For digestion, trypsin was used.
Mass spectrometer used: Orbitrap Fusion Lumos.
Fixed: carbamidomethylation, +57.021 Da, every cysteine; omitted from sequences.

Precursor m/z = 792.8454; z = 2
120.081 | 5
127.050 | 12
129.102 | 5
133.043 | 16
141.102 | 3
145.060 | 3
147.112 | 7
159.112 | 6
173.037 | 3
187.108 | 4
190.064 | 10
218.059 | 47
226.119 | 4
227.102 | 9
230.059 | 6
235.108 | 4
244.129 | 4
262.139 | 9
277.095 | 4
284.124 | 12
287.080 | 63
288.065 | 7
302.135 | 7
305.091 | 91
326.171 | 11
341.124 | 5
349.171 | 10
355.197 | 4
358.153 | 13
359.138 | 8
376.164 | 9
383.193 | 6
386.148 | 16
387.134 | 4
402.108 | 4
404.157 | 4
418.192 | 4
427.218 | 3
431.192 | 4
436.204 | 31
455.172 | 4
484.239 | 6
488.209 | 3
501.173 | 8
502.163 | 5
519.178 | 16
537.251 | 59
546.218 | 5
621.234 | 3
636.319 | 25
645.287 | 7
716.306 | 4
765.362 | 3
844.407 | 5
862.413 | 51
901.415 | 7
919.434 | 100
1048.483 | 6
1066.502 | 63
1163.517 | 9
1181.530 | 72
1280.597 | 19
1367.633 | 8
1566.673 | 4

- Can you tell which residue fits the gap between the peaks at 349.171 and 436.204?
  With a residue mass of 87.032, serine (S) matches the gap of 87.033.

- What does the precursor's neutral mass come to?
  Subtract 1.00728 from the m/z and multiply the result by 2: 1583.676 Da.

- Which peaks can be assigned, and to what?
  147.112 y1; 262.139 y2; 349.171 y3; 436.204 y4; 537.251 y5; 636.319 y6; 765.362 y7; 862.413 y8; 919.434 y9; 1066.502 y10; 1181.530 y11; 1280.597 y12; 1367.633 y13; 218.059 b2; 305.091 b3; 404.157 b4; 129.102 y1-18; 244.129 y2-18; 418.192 y4-18; 844.407 y8-18; 1048.483 y10-18; 1163.517 y11-18; 287.080 b3-18; 386.148 b4-18; 501.173 b5-18; 133.043 a1; 190.064 a2; 277.095 a3; 376.164 a4; 127.050 int. GS-18; 145.060 int. GS; 159.112 int. SV-28; 187.108 int. SV; 227.102 int. PE; 284.124 int. GPE; 302.135 int. SVD; 326.171 int. PEV; 383.193 int. GPEV; 427.218 int. PEVT; 431.192 int. FGPE; 120.081 imm F

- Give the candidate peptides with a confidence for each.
  #1 CGSVDFGPEVTSSDK (high)